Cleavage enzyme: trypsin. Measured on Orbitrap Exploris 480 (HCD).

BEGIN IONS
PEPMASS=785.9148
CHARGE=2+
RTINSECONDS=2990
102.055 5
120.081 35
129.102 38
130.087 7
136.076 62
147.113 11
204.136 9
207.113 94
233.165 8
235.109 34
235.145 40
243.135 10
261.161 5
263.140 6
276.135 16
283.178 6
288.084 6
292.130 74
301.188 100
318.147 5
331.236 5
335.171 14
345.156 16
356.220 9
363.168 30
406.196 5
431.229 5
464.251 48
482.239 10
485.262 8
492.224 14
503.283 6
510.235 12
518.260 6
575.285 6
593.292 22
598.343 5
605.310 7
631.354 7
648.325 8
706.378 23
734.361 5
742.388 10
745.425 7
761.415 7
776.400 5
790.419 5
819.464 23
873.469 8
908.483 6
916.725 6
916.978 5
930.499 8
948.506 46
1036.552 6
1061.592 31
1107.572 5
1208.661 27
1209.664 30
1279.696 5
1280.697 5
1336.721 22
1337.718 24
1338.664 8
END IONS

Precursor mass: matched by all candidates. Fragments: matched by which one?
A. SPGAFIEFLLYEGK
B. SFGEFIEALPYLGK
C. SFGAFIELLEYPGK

C: SFGAFIELLEYPGK.

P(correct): 0.99
Peak identities: y(1) at 147.113, y(2) at 204.136, y(3) at 301.188, y(4) at 464.251, y(5) at 593.292, y(6) at 706.378, y(7) at 819.464, y(8) at 948.506, y(9) at 1061.592, y(10) at 1208.661, y(11) at 1279.696, y(12) at 1336.721, y(13)++ at 742.388, b(2) at 235.109, b(3) at 292.130, b(4) at 363.168, b(5) at 510.235, b(10) at 1107.572, y(1)-H2O at 129.102, y(1)-NH3 at 130.087, y(3)-H2O at 283.178, y(5)-H2O at 575.285, y(8)-H2O at 930.499, y(11)-H2O++ at 631.354, b(4)-H2O at 345.156, b(5)-H2O at 492.224, b(6)-H2O at 605.310, b(7)-H2O at 734.361, a(2) at 207.113, a(4) at 335.171, a(5) at 482.239, FI-CO internal at 233.165, IE internal at 243.135, FI internal at 261.161, FGA internal at 276.135, YPG internal at 318.147, IEL internal at 356.220, LEY internal at 406.196, ELLE internal at 485.262, imm. E at 102.055, imm. F at 120.081, imm. Y at 136.076, y(10) iso1 at 1209.664, y(11) iso1 at 1280.697, y(12) iso1 at 1337.718